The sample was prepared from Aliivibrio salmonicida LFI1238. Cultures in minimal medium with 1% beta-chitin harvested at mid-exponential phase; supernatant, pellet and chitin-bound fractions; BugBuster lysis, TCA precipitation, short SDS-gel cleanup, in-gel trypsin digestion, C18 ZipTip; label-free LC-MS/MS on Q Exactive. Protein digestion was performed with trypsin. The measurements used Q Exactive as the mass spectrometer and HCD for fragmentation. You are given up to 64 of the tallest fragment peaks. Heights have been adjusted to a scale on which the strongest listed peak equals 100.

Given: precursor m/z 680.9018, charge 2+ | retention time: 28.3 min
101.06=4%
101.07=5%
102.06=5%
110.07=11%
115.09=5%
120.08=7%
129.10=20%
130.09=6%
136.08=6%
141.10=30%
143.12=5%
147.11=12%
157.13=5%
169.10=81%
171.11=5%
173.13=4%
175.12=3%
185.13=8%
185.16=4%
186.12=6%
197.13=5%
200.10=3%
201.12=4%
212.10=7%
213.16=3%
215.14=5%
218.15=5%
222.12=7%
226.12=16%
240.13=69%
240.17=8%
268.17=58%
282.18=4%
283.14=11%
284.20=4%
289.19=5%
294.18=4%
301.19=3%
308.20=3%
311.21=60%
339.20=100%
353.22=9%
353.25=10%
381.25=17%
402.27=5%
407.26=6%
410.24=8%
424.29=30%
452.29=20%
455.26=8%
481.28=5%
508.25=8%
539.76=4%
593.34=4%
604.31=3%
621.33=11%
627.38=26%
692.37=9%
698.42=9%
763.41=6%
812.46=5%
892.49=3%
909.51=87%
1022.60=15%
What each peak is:
101.07	imm. Q
129.10	y1-H2O
130.09	y1-NH3
141.10	a2
143.12	int AV-CO
147.11	y1
157.13	int IA-CO
169.10	b2
171.11	int AV
185.13	int IA
185.16	int VI-CO
201.12	y2-NH3
212.10	int PN
213.16	int VI
218.15	y2
222.12	b3-H2O
226.12	int PQ
240.13	b3
268.17	int PAV
283.14	int PNA
284.20	int AVI
289.19	y3
311.21	a4
339.20	b4
381.25	int PAVI
402.27	y4
410.24	int APQI
424.29	a5
452.29	b5
455.26	y9(2+)
481.28	int PQIAA
508.25	int PNAPQ
621.33	int PNAPQI
627.38	y6
698.42	y7
812.46	y8
892.49	y9-NH3
909.51	y9
1022.60	y10
Likeliest peptide: APAVIPNAPQIAAK
Probability correct: 0.99
Mass error: +1.2 ppm
From protein: serine-type D-Ala-D-Ala carboxypeptidase (dacA, B6EIF6)
Position in protein: 26-39
Organism: Aliivibrio salmonicida
Neutral mass: 1359.789 Da
Termini: one end was not made by the enzyme
Order not shown by the fragments: A1-P2, P9-Q10